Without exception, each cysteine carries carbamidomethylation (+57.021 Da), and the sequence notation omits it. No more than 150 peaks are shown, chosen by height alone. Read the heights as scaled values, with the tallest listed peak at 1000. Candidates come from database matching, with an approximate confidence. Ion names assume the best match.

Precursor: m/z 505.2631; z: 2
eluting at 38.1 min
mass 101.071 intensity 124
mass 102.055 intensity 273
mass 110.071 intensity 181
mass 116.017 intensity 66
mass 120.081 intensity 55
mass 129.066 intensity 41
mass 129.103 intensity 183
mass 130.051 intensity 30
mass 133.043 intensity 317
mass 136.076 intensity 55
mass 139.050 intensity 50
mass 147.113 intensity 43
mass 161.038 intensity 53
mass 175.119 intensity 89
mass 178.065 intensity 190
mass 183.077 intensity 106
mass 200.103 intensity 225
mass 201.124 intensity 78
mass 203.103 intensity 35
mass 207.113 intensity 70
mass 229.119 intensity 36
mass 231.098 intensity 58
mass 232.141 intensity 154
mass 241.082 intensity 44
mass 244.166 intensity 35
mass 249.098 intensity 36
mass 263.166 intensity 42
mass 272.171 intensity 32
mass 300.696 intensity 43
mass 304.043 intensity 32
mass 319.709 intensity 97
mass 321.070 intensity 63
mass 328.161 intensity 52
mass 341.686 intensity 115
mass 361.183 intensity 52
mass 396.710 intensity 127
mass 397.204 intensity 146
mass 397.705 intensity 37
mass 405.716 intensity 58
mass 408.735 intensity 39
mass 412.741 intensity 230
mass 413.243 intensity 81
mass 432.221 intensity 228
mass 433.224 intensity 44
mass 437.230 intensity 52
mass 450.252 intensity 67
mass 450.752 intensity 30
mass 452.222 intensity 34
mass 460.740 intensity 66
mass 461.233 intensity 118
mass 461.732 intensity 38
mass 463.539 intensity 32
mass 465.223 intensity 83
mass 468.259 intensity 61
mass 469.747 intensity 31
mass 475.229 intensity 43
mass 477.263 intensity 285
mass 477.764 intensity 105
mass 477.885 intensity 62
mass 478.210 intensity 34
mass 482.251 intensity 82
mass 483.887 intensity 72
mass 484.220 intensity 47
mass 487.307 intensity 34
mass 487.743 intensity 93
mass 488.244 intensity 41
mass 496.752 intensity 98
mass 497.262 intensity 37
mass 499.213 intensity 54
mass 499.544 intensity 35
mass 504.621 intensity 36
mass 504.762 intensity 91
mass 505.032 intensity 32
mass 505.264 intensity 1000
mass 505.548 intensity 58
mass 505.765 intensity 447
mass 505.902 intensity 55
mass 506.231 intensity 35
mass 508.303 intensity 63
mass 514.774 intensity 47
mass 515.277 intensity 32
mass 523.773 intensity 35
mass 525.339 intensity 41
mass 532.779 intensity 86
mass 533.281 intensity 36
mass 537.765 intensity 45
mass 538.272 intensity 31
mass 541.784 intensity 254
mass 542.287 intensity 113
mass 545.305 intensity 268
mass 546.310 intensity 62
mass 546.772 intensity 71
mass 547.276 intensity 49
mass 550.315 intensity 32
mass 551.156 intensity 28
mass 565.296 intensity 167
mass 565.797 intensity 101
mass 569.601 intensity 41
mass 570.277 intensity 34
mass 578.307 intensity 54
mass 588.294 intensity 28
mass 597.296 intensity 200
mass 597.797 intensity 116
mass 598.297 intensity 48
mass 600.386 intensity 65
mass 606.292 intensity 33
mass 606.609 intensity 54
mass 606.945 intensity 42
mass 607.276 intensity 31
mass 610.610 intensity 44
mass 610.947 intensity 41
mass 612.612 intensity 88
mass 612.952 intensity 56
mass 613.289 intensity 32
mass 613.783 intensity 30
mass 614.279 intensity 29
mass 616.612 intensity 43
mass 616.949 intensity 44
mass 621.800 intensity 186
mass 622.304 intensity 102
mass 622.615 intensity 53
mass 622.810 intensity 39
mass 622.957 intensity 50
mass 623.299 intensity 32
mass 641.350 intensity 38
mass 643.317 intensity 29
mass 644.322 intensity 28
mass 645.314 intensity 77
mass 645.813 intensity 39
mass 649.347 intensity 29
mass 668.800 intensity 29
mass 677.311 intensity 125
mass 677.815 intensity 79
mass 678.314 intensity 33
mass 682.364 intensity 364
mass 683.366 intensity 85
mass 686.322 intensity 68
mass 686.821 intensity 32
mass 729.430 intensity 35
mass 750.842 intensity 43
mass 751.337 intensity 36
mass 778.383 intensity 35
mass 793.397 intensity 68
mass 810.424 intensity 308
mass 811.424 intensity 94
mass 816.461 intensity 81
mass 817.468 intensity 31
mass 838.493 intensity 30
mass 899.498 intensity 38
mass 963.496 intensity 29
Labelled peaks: 175.119 (y1), 232.141 (y2), 361.183 (y3), 432.221 (y4), 545.305 (y5), 682.364 (y6), 341.686 (y6^2), 810.424 (y7), 405.716 (y7^2), 469.747 (y8^2), 200.103 (b2), 328.161 (b3), 465.223 (b4), 578.307 (b5), 649.347 (b6), 778.383 (b7), 793.397 (y7-17), 396.710 (y7-18^2), 397.204 (y7-17^2), 460.740 (y8-18^2), 461.233 (y8-17^2), 183.077 (b2-17), 437.230 (a4), 496.752 (parent-17^2), 505.264 (parent^2), 101.071 (imm. Q), 102.055 (imm. E), 110.071 (imm. H), 397.705 (y7-17^2 13C), 433.224 (y4 13C), 461.732 (y8-17^2 13C), 505.765 (parent^2 13C), 546.310 (y5 13C), 683.366 (y6 13C), 811.424 (y7 13C)
Possible sequences:
1) AQQHLAEGR, probability 0.99
Theoretical neutral mass: 1008.5101 Da
Mass error: +1.5 ppm
Intensity explained: 42%
Bonds covered: 8 of 8
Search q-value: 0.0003
Neutral mass: 1008.512 Da
Termini: one end was not made by the enzyme
Residues the ladder does not order: none

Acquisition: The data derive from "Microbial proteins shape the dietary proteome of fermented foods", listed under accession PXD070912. Experimental condition: material: tempeh; extract: SDS lysate, S-Trap tryptic peptides. Digestion protease: trypsin. Fragmentation: HCD; instrument: Orbitrap Exploris 480.